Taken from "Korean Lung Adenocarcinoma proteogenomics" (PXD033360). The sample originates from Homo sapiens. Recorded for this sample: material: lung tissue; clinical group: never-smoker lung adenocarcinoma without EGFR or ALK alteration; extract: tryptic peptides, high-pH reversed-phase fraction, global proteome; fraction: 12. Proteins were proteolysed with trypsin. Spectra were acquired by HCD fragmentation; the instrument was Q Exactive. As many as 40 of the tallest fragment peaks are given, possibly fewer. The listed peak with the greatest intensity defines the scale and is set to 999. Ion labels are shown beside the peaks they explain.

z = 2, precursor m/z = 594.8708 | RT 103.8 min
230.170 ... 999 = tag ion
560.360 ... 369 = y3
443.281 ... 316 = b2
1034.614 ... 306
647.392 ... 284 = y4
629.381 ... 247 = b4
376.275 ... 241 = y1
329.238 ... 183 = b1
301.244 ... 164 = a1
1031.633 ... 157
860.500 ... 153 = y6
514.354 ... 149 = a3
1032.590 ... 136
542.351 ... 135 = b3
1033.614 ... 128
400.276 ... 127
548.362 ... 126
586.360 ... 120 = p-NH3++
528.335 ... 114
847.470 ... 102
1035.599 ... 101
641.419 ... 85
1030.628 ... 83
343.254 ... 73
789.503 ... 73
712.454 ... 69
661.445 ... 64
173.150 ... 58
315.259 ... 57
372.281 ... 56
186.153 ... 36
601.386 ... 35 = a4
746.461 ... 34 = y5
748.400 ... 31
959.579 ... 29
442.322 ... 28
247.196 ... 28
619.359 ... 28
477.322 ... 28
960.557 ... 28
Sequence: [TMT6plex]-VNVSPSK[TMT6plex] (prob. 98%)
Matched intensity: 61%
Bond coverage: 5 of 6
Protein match: HLA class II histocompatibility antigen, DP beta 1 chain (HLA-DPB1, P04440)
Protein's organism: Homo sapiens
Order not shown by the fragments: P5-S6